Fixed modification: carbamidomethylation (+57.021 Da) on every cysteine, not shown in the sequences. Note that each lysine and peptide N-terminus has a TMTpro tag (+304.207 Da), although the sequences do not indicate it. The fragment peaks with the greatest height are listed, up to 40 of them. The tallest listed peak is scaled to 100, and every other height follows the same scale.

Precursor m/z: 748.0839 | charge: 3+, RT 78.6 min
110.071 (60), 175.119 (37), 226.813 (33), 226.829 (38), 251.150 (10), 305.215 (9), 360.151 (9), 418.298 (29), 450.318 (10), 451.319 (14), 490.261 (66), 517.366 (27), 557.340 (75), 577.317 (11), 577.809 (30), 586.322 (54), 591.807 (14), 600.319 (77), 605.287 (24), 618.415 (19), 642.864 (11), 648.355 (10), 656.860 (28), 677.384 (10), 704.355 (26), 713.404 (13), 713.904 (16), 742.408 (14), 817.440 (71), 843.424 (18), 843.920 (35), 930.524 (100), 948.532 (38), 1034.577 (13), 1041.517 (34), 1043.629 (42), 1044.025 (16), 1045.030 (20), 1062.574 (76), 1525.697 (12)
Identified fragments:
175.12 → y1 +R
490.26 → y4 +LSD
605.29 → y5 +D
704.36 → y6 +V
817.44 → y7 +L
930.52 → y8 +I
418.30 → b1 +L
517.37 → b2 +V
618.42 → b3 +T
948.53 → b7
1062.57 → b8 +N
600.32 → b9^2 +H
656.86 → b10^2 +L
713.40 → b11^2 +I
360.15 → y3-NH3
591.81 → b9-NH3^2
648.36 → b10-NH3^2
1034.58 → a8
742.41 → p-NH3^3
251.15 → int. HL
110.07 → immonium H
305.22 → whole tag
713.90 → b11^2 13C
What it could be:
- LVTGGTDNHLILVDLSDR	very high
Monoisotopic mass: 2241.2290 Da
Cleavages seen: 12 of 17
From protein: Serine hydroxymethyltransferase (glyA, Q6MLK1)
Protein positions: 308-325
Species: Bdellovibrio bacteriovorus
Order taken from the database: G4-D7, L15-D17

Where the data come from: The biological material was derived from Bdellovibrio bacteriovorus HD100. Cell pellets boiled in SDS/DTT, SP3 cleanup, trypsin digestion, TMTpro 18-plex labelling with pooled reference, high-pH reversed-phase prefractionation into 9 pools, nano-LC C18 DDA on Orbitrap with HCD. Recorded for this sample: strain: HD100 and K-12 MG1655; material: cell pellet; genotype: wild type; medium: Ca/HEPES buffer. The sample was digested using trypsin. The measurements were made on Orbitrap Fusion Lumos.